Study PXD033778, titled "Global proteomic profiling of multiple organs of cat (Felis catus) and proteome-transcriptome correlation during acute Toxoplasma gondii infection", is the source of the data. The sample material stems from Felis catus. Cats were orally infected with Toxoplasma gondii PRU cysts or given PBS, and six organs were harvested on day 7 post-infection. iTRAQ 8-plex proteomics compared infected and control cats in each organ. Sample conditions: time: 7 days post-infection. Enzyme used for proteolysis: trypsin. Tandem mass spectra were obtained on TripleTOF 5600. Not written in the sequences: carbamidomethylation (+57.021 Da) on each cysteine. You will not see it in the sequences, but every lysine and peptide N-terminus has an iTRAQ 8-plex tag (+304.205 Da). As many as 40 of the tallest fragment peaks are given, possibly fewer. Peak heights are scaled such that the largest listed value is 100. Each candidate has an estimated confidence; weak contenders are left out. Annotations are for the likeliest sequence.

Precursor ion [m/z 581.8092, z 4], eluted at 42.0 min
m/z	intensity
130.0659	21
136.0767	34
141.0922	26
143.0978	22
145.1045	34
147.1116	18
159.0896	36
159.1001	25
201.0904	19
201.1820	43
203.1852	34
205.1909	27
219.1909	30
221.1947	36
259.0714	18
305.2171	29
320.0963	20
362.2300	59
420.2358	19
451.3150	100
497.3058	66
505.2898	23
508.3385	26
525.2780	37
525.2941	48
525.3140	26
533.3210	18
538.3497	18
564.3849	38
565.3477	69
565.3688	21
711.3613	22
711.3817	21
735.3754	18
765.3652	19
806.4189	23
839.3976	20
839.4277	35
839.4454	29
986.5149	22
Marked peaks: 451.32 (y1 +K) | 538.35 (y2 +S) | 505.29 (b2 +AE) | 765.37 (b4 +ME)
Best candidate: AEMEQMALDVGLPPSK - 90%
Mods: only the fixed ones
Molecular formula: C87[13C]14H170N24[15N]2O31S2
Error: -12.9 ppm
Bonds covered: 4 of 15
Organism: Felis catus
Precursor neutral mass: 2323.208 Da